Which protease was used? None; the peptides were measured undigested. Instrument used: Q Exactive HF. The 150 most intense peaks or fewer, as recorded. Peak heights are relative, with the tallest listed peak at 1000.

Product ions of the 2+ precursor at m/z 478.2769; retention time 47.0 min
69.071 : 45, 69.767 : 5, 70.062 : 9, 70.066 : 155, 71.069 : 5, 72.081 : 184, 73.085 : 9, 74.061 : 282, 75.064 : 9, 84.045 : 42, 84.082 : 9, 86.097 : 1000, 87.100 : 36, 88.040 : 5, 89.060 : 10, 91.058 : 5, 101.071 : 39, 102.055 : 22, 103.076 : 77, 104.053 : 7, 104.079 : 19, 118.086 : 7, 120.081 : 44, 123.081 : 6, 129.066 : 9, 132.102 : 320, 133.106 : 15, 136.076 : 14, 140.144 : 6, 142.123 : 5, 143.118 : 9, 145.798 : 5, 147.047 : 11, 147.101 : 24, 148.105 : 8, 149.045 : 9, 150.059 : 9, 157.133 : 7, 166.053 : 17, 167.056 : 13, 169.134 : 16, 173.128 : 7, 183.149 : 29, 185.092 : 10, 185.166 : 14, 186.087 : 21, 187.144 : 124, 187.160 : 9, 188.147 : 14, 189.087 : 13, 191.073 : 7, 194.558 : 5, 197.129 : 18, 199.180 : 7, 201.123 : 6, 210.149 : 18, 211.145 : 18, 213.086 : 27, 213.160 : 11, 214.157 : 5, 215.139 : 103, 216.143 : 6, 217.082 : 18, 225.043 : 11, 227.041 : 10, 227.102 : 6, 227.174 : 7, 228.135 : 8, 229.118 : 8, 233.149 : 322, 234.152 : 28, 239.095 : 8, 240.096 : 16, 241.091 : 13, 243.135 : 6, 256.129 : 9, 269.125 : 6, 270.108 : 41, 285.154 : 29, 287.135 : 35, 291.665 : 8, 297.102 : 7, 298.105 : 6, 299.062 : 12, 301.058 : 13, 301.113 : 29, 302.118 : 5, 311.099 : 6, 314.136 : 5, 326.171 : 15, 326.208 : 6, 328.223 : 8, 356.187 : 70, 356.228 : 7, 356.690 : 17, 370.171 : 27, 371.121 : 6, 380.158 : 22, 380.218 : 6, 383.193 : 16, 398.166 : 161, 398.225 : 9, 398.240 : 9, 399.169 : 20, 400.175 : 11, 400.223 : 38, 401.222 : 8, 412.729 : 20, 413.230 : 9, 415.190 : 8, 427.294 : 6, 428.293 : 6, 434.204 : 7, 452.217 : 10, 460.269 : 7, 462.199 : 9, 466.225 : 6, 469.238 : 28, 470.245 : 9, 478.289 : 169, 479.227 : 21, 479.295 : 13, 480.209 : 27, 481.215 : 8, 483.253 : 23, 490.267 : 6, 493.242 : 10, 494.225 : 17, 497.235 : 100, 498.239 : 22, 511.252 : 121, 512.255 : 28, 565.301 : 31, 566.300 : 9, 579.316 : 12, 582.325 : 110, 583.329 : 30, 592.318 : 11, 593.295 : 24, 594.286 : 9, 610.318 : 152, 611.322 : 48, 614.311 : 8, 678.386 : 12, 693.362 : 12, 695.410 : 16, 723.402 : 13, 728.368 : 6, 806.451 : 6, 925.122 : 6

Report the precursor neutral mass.
The m/z less the proton mass (1.00728), all multiplied by 2, is 954.539 Da.

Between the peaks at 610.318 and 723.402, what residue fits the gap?
Observed difference: 113.084. Matching residue: leucine or isoleucine (L/I). Residue mass: 113.084.

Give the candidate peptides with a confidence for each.
LPDGQVITI
Match confidence: 0.99
Not ruled out: none in contention

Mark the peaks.
70.066 immonium P, 71.069 immonium P isotope, 72.081 immonium V, 73.085 immonium V isotope, 74.061 immonium T, 75.064 immonium T isotope, 84.045 immonium Q-NH3, 86.097 immonium L/I, 87.100 immonium L/I isotope, 88.040 immonium D, 101.071 immonium Q, 132.102 y1, 133.106 y1 isotope, 183.149 a2, 185.092 int PD-CO, 185.166 int VI-CO, 186.087 int GQ, 211.145 b2, 213.086 int PD, 213.160 int VI, 215.139 y2-H2O, 216.143 y2-H2O isotope, 228.135 int QV, 233.149 y2, 234.152 y2 isotope, 270.108 int PDG, 285.154 int GQV, 301.113 int DGQ, 302.118 int DGQ isotope, 326.171 b3, 328.223 y3-H2O, 383.193 b4, 398.166 int PDGQ, 398.240 int GQVI, 399.169 int PDGQ isotope, 400.175 int PDGQ 2nd isotope, 427.294 y4-H2O, 483.253 a5, 493.242 b5-H2O, 494.225 b5-NH3, 497.235 int PDGQV, 498.239 int PDGQV isotope, 511.252 b5, 512.255 b5 isotope, 582.325 a6, 583.329 a6 isotope, 593.295 b6-NH3, 610.318 b6, 611.322 b6 isotope, 695.410 a7, 723.402 b7

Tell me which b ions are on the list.
b2, b3, b4, b5, b6 and b7.